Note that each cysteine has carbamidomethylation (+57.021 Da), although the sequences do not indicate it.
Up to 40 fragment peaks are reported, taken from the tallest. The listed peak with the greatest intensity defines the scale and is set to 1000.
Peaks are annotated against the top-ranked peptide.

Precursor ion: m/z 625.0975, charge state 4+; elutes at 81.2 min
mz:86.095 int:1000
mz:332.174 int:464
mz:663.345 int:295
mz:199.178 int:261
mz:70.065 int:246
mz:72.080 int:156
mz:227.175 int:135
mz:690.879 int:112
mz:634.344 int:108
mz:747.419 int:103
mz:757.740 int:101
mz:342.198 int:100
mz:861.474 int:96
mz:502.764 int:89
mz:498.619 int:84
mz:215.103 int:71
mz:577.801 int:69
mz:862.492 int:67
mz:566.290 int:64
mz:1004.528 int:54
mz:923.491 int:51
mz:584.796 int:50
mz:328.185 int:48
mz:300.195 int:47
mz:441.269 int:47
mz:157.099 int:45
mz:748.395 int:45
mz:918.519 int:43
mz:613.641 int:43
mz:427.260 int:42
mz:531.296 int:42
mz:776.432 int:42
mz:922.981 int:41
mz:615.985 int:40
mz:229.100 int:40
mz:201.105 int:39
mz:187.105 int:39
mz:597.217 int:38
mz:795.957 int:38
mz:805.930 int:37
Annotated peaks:
m/z 86.10: imm(L/I)
m/z 332.17: y7++
m/z 663.35: y7
m/z 199.18: a2
m/z 70.07: imm(P)
m/z 72.08: imm(V)
m/z 227.18: b2
m/z 690.88: b12++
m/z 747.42: b13++
m/z 757.74: y21+++
m/z 342.20: b3
m/z 861.47: b15++
m/z 502.76: y10++
m/z 498.62: b13+++
m/z 215.10: internal-DV
m/z 566.29: y6
m/z 1004.53: y10
m/z 923.49: y17++ 13C
m/z 328.19: internal-LDV
m/z 441.27: b4
m/z 776.43: y8
m/z 922.98: y17++
m/z 229.10: internal-PM
m/z 201.11: internal-PM-CO
m/z 795.96: b14++
m/z 805.93: y15++
Top candidate: LLDVIVPHQEHVLPMIPSGGAFK (confident, 99%)
Modifications: none
Elemental formula: C116H185N29O30S
Matched intensity: 84%
Protein: Acetolactate synthase (L484_001099, W9R5V6)
Cleavage: one end was not made by the enzyme
Stretches of unproven order: I5-V6, P7-H8, Q9-V12, S18-K23

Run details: The sample material stems from Morus alba. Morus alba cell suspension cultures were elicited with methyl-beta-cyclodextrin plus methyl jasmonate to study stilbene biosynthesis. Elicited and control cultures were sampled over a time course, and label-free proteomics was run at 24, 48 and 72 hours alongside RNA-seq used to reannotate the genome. Sample details: material: suspension culture cells; extract: total protein, phenol extraction, tryptic digest. Digestion was done with trypsin. Acquisition: CID on 6550 iFunnel Q-TOF LC/MS.